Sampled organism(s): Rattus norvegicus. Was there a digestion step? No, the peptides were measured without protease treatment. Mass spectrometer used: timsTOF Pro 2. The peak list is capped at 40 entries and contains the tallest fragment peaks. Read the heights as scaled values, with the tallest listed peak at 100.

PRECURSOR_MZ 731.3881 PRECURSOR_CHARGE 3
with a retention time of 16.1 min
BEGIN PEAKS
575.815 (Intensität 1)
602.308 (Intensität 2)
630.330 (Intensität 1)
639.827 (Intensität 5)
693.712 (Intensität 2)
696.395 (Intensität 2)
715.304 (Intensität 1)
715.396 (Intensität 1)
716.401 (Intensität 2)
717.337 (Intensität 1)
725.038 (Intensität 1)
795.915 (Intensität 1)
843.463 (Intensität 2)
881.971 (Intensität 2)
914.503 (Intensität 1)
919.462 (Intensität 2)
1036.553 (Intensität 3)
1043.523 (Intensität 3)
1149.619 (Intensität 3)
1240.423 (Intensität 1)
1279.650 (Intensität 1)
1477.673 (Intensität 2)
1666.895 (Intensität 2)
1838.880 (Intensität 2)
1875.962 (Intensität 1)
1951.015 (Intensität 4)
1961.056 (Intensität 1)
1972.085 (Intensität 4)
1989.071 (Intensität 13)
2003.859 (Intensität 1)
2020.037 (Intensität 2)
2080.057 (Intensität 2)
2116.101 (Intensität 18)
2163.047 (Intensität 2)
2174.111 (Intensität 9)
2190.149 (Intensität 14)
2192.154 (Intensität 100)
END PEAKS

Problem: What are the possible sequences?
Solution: [Acetyl]-AKIAKTHEDIEAQIREIQG
Chance of being right: 99%
Alternative assignments: n/a

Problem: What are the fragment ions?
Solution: 602.308 -> y(5)+, 639.827 -> b(11)++, 693.712 -> y(18)+++, 715.396 -> y(6)+, 795.915 -> b(14)++, 843.463 -> y(7)+, 914.503 -> y(8)+, 919.462 -> y(16)++, 1036.553 -> b(9)+, 1043.523 -> y(9)+, 1149.619 -> b(10)+, 1875.962 -> b(16)+, 1951.015 -> y(17)+, 1961.056 -> a(17)+, 1972.085 -> b(17)-NH3+, 1989.071 -> b(17)+, 2192.154 -> p+